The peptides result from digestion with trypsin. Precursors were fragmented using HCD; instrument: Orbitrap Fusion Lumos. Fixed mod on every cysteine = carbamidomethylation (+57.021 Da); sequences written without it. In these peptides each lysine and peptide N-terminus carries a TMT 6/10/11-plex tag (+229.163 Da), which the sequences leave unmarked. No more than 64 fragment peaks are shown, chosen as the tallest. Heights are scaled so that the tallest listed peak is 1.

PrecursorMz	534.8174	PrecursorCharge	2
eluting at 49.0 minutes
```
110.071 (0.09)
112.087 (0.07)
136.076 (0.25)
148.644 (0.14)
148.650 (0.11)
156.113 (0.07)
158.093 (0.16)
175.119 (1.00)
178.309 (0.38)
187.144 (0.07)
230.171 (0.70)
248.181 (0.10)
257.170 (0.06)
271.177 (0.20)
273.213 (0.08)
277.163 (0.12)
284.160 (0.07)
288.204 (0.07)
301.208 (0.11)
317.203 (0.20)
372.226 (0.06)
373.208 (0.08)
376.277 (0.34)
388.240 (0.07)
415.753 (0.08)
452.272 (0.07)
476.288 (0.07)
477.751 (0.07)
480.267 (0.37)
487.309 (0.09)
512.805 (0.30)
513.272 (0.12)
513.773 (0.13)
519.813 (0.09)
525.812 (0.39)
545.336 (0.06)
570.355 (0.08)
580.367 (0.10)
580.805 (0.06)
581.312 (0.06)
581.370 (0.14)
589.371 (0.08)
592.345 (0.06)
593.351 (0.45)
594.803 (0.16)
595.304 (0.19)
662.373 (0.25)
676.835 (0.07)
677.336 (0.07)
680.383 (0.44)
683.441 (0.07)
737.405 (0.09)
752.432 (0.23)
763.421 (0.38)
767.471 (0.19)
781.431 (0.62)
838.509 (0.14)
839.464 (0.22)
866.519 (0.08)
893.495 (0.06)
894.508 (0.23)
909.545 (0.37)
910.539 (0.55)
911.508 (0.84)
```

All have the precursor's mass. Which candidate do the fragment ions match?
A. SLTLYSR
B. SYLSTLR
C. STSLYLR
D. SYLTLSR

Option B. b and y ion matches: 4 for A, 11 for B, 6 for C and 8 for D.

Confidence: 99%
Fragment ions: 112.087 immonium R-NH3, 136.076 immonium Y, 158.093 y1-NH3, 175.119 y1, 230.171 intact tag, 271.177 y2-NH3, 288.204 y2, 317.203 b1, 372.226 y3-NH3, 452.272 a2, 476.288 y4, 480.267 b2, 525.812 precursor-H2O^2, 589.371 y5, 593.351 b3, 662.373 b4-H2O, 680.383 b4, 752.432 y6, 763.421 b5-H2O, 781.431 b5, 866.519 a6, 894.508 b6